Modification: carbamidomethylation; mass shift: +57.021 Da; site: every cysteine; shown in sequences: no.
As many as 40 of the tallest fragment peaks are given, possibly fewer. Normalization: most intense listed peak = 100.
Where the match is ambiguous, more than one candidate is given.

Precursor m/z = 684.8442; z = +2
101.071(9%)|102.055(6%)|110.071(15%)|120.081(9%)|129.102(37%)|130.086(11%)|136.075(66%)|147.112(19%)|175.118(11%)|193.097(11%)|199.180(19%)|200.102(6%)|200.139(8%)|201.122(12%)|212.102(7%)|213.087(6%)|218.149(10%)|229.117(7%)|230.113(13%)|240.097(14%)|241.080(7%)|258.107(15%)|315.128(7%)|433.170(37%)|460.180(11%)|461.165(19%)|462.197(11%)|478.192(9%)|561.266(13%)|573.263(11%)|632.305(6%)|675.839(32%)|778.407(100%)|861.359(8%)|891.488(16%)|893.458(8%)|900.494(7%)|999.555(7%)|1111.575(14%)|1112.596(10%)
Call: QEGYIPSNYVAK (confidence 99%)
Backbone bonds with an ion: 6 of 11 | Protein match: Tyrosine-protein kinase (100122717, A0A7M7GDP3) | Protein positions: 101-112
Peak identities:
101.071  a1
102.055  immonium E
129.102  y1-H2O
130.086  y1-NH3
136.075  immonium Y
147.112  y1
200.139  y2-H2O
201.122  y2-NH3
218.149  y2
230.113  a2
240.097  b2-H2O
241.080  b2-NH3
258.107  b2
315.128  b3
460.180  b4-H2O
461.165  b4-NH3
462.197  internal PSNY
478.192  b4
561.266  internal PSNYV
573.263  b5-H2O
632.305  internal PSNYVA
675.839  precursor-H2O++
778.407  y7
891.488  y8
1111.575  y10

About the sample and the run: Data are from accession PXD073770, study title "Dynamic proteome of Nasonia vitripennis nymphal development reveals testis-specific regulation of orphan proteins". This sample is of Nasonia vitripennis origin. Proteomic profiling of heads, legs and testes of Nasonia vitripennis males across four successive pupal stages (white, red-eyed white, bicolor, black nymph), with a focus on testis differentiation. Each tissue and stage was sampled as three independent pools of 64 wasps. Protein digestion was performed with trypsin. Spectra from Q Exactive HF.